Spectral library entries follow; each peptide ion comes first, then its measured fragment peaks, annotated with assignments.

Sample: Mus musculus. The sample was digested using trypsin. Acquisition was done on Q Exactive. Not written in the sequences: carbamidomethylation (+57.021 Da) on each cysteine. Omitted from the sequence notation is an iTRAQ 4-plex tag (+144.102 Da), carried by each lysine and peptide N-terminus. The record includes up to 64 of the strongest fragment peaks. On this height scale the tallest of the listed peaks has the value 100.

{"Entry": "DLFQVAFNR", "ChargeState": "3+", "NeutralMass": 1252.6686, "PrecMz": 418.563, "MZ": [101.071,120.081,129.066,136.076,145.109,157.061,157.072,157.097,158.092,166.086,175.119,183.113,188.151,191.118,195.077,196.145,197.129,214.155,219.113,224.139,225.160,255.108,258.193,259.152,260.136,262.118,263.139,269.124,270.181,272.135,287.135,289.162,291.134,291.215,292.177,330.225,345.226,358.221,373.220,388.232,401.265,402.177,402.246,416.263,429.294,436.230,456.256,457.289,492.294,497.776,507.267,514.311,520.289,527.294,528.278,537.316,540.326,545.304,590.290,606.336,648.348,703.377,717.368,850.443], "relInt": [7,84,3,6,16,3,3,8,11,23,46,4,4,8,4,4,5,5,3,3,18,6,3,15,28,3,18,5,4,13,4,9,100,12,7,6,9,26,38,3,5,4,11,4,4,22,10,15,17,10,34,3,22,7,6,13,32,18,4,12,10,4,3,6], "annotation": ["imm. Q","imm. F","","","intact tag","","","","y1-NH3","","y1","","","internal AF-CO","","","","","internal AF","","","","","","b1","internal FN","","","","y2-NH3","","y2","","","","","a2","","b2","","","","","","","y3","","","a3","y8 2+","y4","","b3","","","","","","","y5","b4","","y6-NH3",""]}
ID confidence: 99%

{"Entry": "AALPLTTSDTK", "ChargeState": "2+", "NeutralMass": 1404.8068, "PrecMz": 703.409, "MZ": [110.071,133.043,136.076,145.109,155.093,158.092,163.118,175.119,183.149,188.151,209.103,211.144,216.146,219.113,228.182,230.198,245.124,246.156,258.193,259.187,260.136,262.151,267.116,273.168,274.152,287.183,291.215,295.111,295.151,298.097,312.194,319.173,348.238,372.273,373.220,374.157,382.730,392.194,392.263,400.268,401.226,411.246,417.241,445.194,446.198,448.748,486.316,507.290,514.311,594.322,599.400,615.297,627.395,685.313,686.296,695.370,752.373,796.417,890.412,909.505,988.544,1002.546,1006.554,1261.714], "relInt": [44,4,6,57,5,9,12,36,13,11,10,11,26,6,5,11,7,5,14,14,4,4,15,6,6,90,36,14,4,5,5,6,5,43,5,5,6,11,100,49,35,19,4,5,7,4,10,11,35,16,4,6,22,6,5,18,6,21,13,9,9,4,56,5], "annotation": ["","","","intact tag","","","","","internal LP-CO","a1","","internal LP","b1","","","","","","","a2","","","","","","b2","y1","","","","internal PLT","","","a3","","","","","y2","b3","","","","","","","","y3","","y4","","internal PLTTSD","","","","y5","","y6","","y7","y8-H2O","","y8",""]}
ID confidence: 99%

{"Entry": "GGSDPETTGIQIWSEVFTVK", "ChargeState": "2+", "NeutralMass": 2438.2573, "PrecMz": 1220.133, "MZ": [120.080,145.108,227.102,230.198,258.192,260.105,291.215,318.189,328.173,329.230,346.184,358.161,362.250,367.162,390.283,405.176,410.156,432.275,443.199,458.270,459.270,460.209,460.270,461.211,476.295,477.298,491.331,501.166,523.241,560.335,564.781,587.326,588.331,627.393,638.400,659.312,687.308,689.378,700.348,715.371,716.371,717.373,723.303,727.358,770.344,835.443,836.448,847.415,862.430,863.441,864.442,946.426,953.541,967.481,994.483,995.477,1059.514,1108.569,1139.622,1155.662,1188.564,1272.857,1667.104,1849.161], "relInt": [6,8,4,5,5,3,26,8,5,18,8,4,4,3,9,4,6,8,6,4,7,3,25,85,3,8,7,4,5,9,3,4,38,4,9,4,5,11,4,6,17,84,3,4,3,4,20,7,4,25,100,7,4,6,8,29,5,4,6,3,3,3,3,3], "annotation": ["imm. F","intact tag","","","","","y1","a3","b3-H2O","","b3","","","","y2","","","","b4-H2O","","","","","b4","","","y3","","","","","","","","y4","a6","b6","","","","","","","","b7-H2O","","","","","","","b9","y7","","","","b10","","y8","","","","",""]}
ID confidence: 99%

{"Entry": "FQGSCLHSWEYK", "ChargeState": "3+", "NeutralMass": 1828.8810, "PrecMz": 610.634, "MZ": [110.071,120.081,133.043,145.108,159.092,163.118,165.102,175.119,223.156,225.098,228.181,246.124,251.150,264.183,273.643,274.119,276.135,291.215,292.178,301.199,308.153,403.161,414.283,420.236,452.276,454.278,473.737,477.258,485.320,487.735,488.242,497.249,508.249,517.255,522.246,531.251,536.295,540.220,546.279,551.306,563.307,564.289,565.311,581.317,583.321,604.631,615.301,633.311,678.313,696.326,706.309,722.312,724.321,746.395,761.351,769.401,809.409,834.391,837.405,854.430,856.432,866.420,975.480,993.490], "relInt": [100,9,13,14,3,6,6,3,4,11,3,8,5,4,4,11,4,49,10,6,4,5,3,11,4,78,15,15,6,12,13,5,3,3,5,11,6,3,18,4,5,23,23,7,36,6,13,29,5,22,23,3,46,17,5,32,10,3,24,3,62,4,6,15], "annotation": ["imm. H","imm. F","imm. C(cam)","intact tag","imm. W","","","","internal LH-CO","internal HS","","internal SW-CO","internal LH","a1","","internal SW","","y1","b1","","","internal SWE","","b2","","y2","","b3","","b7 2+","y6-H2O 2+","y6 2+","","","b8-H2O 2+","b8 2+","a4","internal HSWE","b4-H2O","","","b4","y3-H2O","","y3","parent-H2O 3+","","","","a5","b5-H2O","","b5","","","y4","a6","","b6","","y5","","y6-H2O","y6"]}
ID confidence: 99%

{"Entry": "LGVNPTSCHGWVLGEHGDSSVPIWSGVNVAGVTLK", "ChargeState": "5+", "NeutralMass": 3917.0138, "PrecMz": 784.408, "MZ": [110.071,120.081,129.102,130.065,132.081,136.075,145.109,159.092,175.119,183.149,186.124,211.144,214.118,258.144,258.193,291.215,313.130,386.289,404.298,414.282,505.346,510.278,517.310,528.326,573.343,584.289,604.414,623.365,652.376,661.437,663.335,677.330,687.663,707.341,716.676,726.862,732.474,733.677,737.432,739.680,745.686,746.016,763.375,769.380,772.703,778.704,779.387,831.469,876.439,930.537,944.966,945.478,945.591,973.488,1031.495,1066.004,1100.014,1104.529,1109.018,1118.026,1153.561,1158.554,1159.047,1167.557], "relInt": [30,11,15,28,7,9,17,100,7,32,18,19,19,7,9,85,16,11,53,19,57,7,7,44,14,23,13,7,12,66,11,9,18,6,10,12,68,37,11,47,9,17,8,11,27,8,7,23,12,12,7,9,11,11,12,9,13,7,21,11,7,13,24,17], "annotation": ["imm. H","","","","","","intact tag","imm. W","","internal PI-CO","internal VN-CO","internal PI","internal VN","internal GVT","b1","y1","","a3","y2","b3","y3","","","b4","","b10 2+","y4","","","y5","","b11 2+","b18 3+","","b19 3+","b12 2+","y6","","","","b20 3+","b20 3+ isotope","","","","b21 3+","","","b15 2+","","b16 2+","","y8","b8","","b19-NH3 2+","","","b20-H2O 2+","b20 2+","","b21-H2O 2+","b21-NH3 2+","b10"]}
ID confidence: 99%